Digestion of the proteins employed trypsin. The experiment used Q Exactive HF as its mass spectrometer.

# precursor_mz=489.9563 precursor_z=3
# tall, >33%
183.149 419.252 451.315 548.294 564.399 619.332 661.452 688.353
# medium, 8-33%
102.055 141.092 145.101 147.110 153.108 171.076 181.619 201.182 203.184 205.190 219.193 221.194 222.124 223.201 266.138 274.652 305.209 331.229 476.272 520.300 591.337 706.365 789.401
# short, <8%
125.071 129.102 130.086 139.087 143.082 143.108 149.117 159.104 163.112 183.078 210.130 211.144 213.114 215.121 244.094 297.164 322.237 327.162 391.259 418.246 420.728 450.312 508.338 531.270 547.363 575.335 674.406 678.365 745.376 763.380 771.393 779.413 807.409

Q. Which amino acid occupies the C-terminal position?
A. Lysine, symbol K.

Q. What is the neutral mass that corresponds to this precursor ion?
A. Subtract 1.00728 from the m/z and multiply the result by 3: 1466.847 Da.

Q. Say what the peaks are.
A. 451.315 [y1 +K(+304.21)], 564.399 [y2 +L], 661.452 [y3 +P], 331.229 [y3^2], 419.252 [b1 +(+304.21)-N], 548.294 [b2 +E], 619.332 [b3 +A], 706.365 [b4 +S], 807.409 [b5 +T], 531.270 [b2-17], 688.353 [b4-18], 789.401 [b5-18], 391.259 [a1], 520.300 [a2], 591.337 [a3], 678.365 [a4], 779.413 [a5], 183.149 [internal PL-28], 211.144 [internal PL], 102.055 [immonium E], 305.209 [tag ion]

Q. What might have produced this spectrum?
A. (+304.21)-NEASTPLK(+304.21) 0.99

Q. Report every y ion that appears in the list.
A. y1, y2 and y3.

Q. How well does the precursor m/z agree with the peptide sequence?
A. The theoretical value, m/z 489.9591, yields a relative error of -5.7 ppm.